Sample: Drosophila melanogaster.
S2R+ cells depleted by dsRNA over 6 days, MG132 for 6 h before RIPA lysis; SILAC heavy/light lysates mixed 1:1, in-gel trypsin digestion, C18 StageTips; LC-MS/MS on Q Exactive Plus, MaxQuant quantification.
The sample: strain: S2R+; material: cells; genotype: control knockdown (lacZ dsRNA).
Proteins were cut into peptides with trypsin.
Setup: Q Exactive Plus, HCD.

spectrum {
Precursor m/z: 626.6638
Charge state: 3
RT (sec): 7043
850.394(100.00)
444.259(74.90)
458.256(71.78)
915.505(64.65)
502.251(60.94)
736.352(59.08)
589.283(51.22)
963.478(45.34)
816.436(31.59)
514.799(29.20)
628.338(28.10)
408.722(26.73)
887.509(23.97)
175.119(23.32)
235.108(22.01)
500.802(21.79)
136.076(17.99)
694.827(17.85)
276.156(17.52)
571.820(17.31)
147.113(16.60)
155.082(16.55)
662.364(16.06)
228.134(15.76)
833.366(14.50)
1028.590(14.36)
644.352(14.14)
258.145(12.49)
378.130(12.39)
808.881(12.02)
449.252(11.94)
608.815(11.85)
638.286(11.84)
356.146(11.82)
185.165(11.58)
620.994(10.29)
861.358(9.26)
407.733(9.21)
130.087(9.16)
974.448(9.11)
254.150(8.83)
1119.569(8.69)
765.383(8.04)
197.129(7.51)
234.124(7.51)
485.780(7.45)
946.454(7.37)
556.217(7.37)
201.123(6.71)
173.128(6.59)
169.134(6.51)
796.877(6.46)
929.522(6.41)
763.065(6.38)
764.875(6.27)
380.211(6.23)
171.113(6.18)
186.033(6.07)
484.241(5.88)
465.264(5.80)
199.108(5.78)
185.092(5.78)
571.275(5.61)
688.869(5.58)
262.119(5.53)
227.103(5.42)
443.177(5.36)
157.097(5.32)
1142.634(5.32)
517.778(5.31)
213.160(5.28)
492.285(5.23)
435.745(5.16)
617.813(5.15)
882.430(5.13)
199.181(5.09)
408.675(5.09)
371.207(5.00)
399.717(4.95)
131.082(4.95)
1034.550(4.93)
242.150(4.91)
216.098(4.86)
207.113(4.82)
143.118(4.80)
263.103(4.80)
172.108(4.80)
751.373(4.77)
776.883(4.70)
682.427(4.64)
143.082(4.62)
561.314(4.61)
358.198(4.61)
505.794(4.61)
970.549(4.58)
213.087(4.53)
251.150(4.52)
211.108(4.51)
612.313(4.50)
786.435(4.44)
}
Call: KRFETPGVLNFSPEEK
Confidence: confident, 99%
Modifications: none; Formula: C85H132N22O26; Calculated monoisotopic mass: 1876.9683 Da; Precursor mass error: +0.7 ppm; Share of listed intensity explained: 67%; Bond coverage: 11 of 15; Measured neutral mass: 1876.970 Da; Stretches of unproven order: K1-E4, P13-E14
Fragment ions:
y1-NH3 130.087
y1 147.113
internal-PG 155.082
internal-GV 157.097
internal-TP-CO 171.113
internal-SP 185.092
internal-VL-CO 185.165
internal-TP 199.108
internal-FS-CO 207.113
internal-VL 213.160
internal-PE 227.103
internal-LN 228.134
internal-NF-CO 234.124
internal-FS 235.108
internal-PGV 254.150
y2-H2O 258.145
internal-NF 262.119
y2 276.156
internal-PEE 356.146
b6-H2O(2+) 371.207
b6(2+) 380.211
b7-H2O(2+) 399.717
b7(2+) 408.722
internal-SPEE 443.177
b8-H2O(2+) 449.252
b8(2+) 458.256
y4-H2O 484.241
y4 502.251
b9-H2O(2+) 505.794
b9(2+) 514.799
b4 561.314
y5-H2O 571.275
b10(2+) 571.820
y5 589.283
y11(2+) 608.815
p-NH3(3+) 620.994
b5-H2O 644.352
b5 662.364
b12(2+) 688.869
y6 736.352
b7 816.436
y7-NH3 833.366
y7 850.394
a8 887.509
b8 915.505
y8-NH3 946.454
y8 963.478
b9 1028.590
y10 1119.569
b10 1142.634